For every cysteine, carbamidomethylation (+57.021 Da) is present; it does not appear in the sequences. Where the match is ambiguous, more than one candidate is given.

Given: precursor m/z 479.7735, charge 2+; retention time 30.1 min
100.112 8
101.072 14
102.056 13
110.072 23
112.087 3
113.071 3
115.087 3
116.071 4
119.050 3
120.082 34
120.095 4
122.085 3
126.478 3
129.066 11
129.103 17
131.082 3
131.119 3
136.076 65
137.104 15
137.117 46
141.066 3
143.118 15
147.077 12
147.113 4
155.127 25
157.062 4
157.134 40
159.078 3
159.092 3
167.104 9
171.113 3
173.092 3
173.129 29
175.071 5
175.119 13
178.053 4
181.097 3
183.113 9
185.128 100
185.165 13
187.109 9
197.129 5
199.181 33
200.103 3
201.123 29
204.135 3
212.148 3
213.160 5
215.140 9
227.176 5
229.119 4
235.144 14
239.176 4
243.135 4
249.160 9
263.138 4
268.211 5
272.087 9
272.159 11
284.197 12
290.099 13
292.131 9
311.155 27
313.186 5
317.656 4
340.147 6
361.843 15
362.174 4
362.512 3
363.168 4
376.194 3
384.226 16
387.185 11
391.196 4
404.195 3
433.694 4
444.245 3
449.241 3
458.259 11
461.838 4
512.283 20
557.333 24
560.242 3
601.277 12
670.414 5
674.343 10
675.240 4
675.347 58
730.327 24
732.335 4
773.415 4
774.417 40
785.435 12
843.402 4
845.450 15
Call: LAVYQAGAR(+10.01) 0.99
Modified residues: a heavy SILAC label on R9; Chemical formula: C36[13C]6H69N9[15N]4O12; Monoisotopic mass: 957.5271 Da; Bonds covered: 7 of 8; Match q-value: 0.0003; Protein match: Apolipoprotein E (APOE, P02649); Protein positions: 177-185
Peak labels:
ion	m/z
y3	313.186
y4	384.226
y5	512.283
y6	675.347
y8	845.450
b2	185.128
b3	284.197
b8	774.417
a2	157.134
int. AGA	200.103
int. YQA	363.168
int. VYQ	391.196
imm. Q	101.072
imm. Y	136.076

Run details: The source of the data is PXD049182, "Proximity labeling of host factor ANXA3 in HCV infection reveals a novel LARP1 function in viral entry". Sample details: organism: Homo sapiens; hepatitis C virus; strain: Huh7.5; material: cell lysate streptavidin pull-down; extract: biotinylated proteins, streptavidin enrichment, in-gel trypsin digest. Cleavage enzyme: trypsin. The peptide ions were fragmented by HCD; the mass spectrometer was Q Exactive.